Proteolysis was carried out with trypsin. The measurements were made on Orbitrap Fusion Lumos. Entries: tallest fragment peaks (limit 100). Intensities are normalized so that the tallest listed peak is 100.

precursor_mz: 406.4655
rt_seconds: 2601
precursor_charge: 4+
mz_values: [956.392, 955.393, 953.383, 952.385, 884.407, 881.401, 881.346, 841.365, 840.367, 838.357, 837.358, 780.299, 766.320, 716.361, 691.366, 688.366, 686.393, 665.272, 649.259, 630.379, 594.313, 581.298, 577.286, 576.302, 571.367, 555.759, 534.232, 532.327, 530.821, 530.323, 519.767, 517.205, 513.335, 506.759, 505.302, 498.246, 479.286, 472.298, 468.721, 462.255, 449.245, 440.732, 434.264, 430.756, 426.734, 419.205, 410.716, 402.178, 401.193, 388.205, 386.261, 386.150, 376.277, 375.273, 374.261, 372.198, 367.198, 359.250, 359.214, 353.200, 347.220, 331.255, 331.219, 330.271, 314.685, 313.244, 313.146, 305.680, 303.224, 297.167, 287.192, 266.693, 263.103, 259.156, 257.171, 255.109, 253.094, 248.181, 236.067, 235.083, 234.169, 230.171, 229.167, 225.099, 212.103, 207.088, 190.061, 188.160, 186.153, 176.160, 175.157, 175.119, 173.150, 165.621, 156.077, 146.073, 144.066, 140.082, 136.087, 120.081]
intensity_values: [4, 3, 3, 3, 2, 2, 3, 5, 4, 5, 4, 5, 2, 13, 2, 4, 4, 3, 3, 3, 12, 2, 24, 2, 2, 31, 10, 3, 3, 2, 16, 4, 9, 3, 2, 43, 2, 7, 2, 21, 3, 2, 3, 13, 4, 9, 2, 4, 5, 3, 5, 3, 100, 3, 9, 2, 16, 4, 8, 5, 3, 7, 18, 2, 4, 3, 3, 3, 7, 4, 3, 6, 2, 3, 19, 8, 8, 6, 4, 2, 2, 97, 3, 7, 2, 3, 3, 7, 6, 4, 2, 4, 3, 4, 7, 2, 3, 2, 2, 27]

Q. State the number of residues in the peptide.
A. The peptide has 9 residues.

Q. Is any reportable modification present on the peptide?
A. Yes; a TMT 6/10/11-plex tag on the N-terminus and a TMT 6/10/11-plex tag on K9.

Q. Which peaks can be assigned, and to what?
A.
ion	m/z
imm. F	120.08
internal DH-CO	225.10
cleaved tag	230.17
internal DH	253.09
y2++	257.17
internal FD	263.10
a1+	303.22
y3-H2O++	305.68
y3++	314.69
b1+	331.22
y1-NH3+	359.25
b4++	367.20
y4++	372.20
y1+	376.28
internal DRF	419.21
a2+	434.26
b5++	440.73
b2+	462.26
b6++	498.25
y2+	513.34
internal DRFD	534.23
b7++	555.76
b3+	577.29
y7++	581.30
b4-NH3+	716.36

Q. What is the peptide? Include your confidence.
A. [TMT6plex]-TMDRFDDHK[TMT6plex]
Assignment confidence: near certain

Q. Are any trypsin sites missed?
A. Yes: after R4 (1 in all).